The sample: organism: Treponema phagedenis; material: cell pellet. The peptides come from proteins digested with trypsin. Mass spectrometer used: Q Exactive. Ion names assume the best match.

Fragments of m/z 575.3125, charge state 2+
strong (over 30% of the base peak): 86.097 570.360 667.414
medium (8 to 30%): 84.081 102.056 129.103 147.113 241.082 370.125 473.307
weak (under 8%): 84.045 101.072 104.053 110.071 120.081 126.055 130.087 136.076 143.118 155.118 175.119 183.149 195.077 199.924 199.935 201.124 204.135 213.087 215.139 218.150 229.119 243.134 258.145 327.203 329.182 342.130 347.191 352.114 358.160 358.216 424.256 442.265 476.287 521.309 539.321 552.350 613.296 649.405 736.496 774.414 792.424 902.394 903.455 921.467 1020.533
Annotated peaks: 84.045: a1; 84.081: immonium K-NH3; 86.097: immonium L/I; 101.072: immonium Q; 102.056: immonium E; 129.103: y1-H2O; 130.087: y1-NH3; 147.113: y1; 213.087: a2; 215.139: internal EL-CO; 241.082: b2; 243.134: internal EL; 327.203: internal PTK; 342.130: a3; 352.114: b3-H2O; 370.125: b3; 424.256: internal PPTK; 473.307: y4; 521.309: internal PPPTK; 552.350: y5-H2O; 570.360: y5; 649.405: y6-H2O; 667.414: y6
Top hit: (pyro)-QEELPPPTKK
P(correct): 99%
Formula: C52H84N12O17
Matched intensity: 82%
Likely co-fragmented peptide: KVEAAQFVEK/2 at m/z 574.82, with 774.414: b7; 792.424: y7; 921.467: y8; 1020.533: y9